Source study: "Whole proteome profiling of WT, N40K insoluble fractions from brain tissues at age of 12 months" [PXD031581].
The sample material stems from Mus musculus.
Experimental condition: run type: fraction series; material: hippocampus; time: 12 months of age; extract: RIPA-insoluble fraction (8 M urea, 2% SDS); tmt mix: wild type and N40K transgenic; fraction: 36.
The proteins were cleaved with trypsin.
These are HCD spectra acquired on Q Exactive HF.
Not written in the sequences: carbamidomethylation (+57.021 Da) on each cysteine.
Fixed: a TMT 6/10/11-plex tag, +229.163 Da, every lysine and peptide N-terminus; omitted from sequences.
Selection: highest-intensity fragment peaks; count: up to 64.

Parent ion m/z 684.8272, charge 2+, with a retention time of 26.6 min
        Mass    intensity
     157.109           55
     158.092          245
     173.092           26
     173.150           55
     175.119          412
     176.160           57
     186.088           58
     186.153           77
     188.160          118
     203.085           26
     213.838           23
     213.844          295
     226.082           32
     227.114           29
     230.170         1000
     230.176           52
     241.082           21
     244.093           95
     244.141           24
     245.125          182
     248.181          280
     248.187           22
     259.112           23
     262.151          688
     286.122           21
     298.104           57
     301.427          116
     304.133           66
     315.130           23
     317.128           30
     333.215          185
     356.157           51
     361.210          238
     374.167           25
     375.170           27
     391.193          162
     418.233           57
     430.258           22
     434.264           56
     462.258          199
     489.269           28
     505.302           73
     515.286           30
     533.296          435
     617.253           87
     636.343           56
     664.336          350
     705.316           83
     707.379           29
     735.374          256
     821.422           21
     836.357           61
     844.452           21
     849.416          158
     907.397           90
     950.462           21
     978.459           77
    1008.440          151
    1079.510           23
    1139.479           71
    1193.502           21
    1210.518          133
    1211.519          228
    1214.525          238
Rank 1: MTAMANEESR (very high)
Mods: only the fixed ones
Chemical formula: C51[13C]4H94N15[15N]O20S2
Calculated mass: 1367.6376 Da
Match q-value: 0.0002
Protein: Coiled-coil domain-containing protein 93 (Ccdc93, Q7TQK5)
Position in protein: 260-269
Organism: Mus musculus
Order taken from the database: none
Ions assigned: 157.109 (y1-18); 158.092 (y1-17); 173.092 (int TA); 175.119 (y1); 186.088 (int AN); 203.085 (int AM); 226.082 (int NE-18); 230.170 (intact tag); 244.093 (int NE); 244.141 (y2-18); 245.125 (y2-17); 262.151 (y2); 286.122 (int TAM-18); 304.133 (int TAM); 315.130 (int ANE); 317.128 (int MAN); 333.215 (a1); 361.210 (b1); 374.167 (y3-17); 375.170 (int TAMA); 391.193 (y3); 434.264 (a2); 462.258 (b2); 505.302 (a3); 515.286 (b3-18); 533.296 (b3); 617.253 (y5-17); 636.343 (a4); 664.336 (b4); 705.316 (y6); 707.379 (a5); 735.374 (b5); 821.422 (a6); 836.357 (y7); 849.416 (b6); 907.397 (y8); 950.462 (a7); 978.459 (b7); 1008.440 (y9)